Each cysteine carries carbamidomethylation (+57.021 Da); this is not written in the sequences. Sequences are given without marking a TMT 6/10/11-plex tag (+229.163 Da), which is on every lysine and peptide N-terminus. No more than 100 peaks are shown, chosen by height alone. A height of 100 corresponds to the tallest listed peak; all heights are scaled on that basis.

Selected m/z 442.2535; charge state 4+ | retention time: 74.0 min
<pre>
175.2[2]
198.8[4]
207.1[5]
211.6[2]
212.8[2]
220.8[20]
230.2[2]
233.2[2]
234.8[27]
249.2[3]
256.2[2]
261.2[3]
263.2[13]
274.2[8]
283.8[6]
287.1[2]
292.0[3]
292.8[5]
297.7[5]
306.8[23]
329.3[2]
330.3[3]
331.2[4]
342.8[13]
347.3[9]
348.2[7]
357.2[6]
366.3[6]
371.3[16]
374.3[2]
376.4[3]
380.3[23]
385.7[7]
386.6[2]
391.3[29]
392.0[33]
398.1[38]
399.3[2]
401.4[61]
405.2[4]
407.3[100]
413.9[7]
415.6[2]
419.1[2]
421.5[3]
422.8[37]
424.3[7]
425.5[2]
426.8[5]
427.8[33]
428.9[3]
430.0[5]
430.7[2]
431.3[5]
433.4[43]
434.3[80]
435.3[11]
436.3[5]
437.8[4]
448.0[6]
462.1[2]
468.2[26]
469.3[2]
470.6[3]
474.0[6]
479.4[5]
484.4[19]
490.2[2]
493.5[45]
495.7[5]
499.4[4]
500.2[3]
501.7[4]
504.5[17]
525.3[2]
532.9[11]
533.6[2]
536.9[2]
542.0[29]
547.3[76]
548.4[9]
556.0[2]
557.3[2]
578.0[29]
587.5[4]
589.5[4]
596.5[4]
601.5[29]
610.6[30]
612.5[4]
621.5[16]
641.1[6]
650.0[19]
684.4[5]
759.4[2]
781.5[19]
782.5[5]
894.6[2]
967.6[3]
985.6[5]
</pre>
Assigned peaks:
- 175.2: y1
- 347.3: y3
- 434.3: y4
- 547.3: y5
- 274.2: y5 2+
- 684.4: y6
- 342.8: y6 2+
- 781.5: y7
- 391.3: y7 2+
- 894.6: y8
- 448.0: y8 2+
- 504.5: y9 2+
- 578.0: y10 2+
- 621.5: y11 2+
- 650.0: y12 2+
- 331.2: b1
- 468.2: b2
- 234.8: b2 2+
- 525.3: b3
- 263.2: b3 2+
- 306.8: b4 2+
- 759.4: b5
- 380.3: b5 2+
- 985.6: b7
- 493.5: b7 2+
- 542.0: b8 2+
- 610.6: b9 2+
- 407.3: b9 3+
- 329.3: y3-H2O
- 484.4: b7-H2O 2+
- 532.9: b8-H2O 2+
- 601.5: b9-H2O 2+
- 435.3: y4 M+1
- 469.3: b2 M+1
- 548.4: y5 M+1
- 782.5: y7 M+1
Proposed peptide: THGSFILPHISTAR (near certain)
Modified residues: only the fixed ones; Calculated mass: 1764.9838 Da; Share of listed intensity explained: 61%; Bond coverage: 12 of 13; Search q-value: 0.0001; Protein's organism: Homo sapiens; Stretches of unproven order: T12-A13

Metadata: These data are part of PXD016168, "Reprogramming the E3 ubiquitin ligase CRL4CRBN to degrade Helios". Sample from Homo sapiens. Protease for the digest: trypsin. Data were collected with CID fragmentation on Orbitrap Fusion Lumos. The fragment scans are low resolution (about ±0.5 m/z).